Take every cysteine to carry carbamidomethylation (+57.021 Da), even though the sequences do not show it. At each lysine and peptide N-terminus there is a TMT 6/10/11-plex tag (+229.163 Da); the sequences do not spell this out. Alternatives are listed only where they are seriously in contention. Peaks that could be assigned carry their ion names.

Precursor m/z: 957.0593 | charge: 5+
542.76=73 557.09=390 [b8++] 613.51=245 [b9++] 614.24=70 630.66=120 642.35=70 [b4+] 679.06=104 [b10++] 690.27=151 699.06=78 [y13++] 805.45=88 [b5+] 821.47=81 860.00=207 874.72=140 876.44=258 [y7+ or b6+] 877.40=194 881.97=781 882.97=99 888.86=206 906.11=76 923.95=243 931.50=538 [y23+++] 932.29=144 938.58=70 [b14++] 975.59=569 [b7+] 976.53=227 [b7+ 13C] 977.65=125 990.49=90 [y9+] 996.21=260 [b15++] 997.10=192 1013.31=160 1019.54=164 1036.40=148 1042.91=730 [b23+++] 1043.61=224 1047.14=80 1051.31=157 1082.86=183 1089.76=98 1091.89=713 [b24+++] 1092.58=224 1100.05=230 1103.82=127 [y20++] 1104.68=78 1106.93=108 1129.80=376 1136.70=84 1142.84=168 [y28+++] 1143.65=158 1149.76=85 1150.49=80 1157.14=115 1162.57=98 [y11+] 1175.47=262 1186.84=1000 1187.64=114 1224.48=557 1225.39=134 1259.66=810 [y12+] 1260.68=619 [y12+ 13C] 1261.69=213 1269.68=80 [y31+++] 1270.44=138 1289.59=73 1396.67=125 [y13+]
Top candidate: EPGEYAVHIMCDDEDIKDSPYMAFIHPATGGYNPDLVR (confidence 99%)
Mods: only the fixed ones
Formula: C206[13C]8H320N50[15N]2O66S3
Precursor error: -1.1 ppm
Intensity explained: 44%
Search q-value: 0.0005
Protein: Filamin-B (FLNB, O75369)
Position in protein: 612-649
Organism: Homo sapiens
Precursor neutral mass: 4780.260 Da

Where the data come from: This one is from Homo sapiens. Sample conditions: fraction: 2. The digestion used trypsin. Note that the data were acquired on Orbitrap Fusion Lumos with CID fragmentation. Fragment tolerance: 0.5 m/z.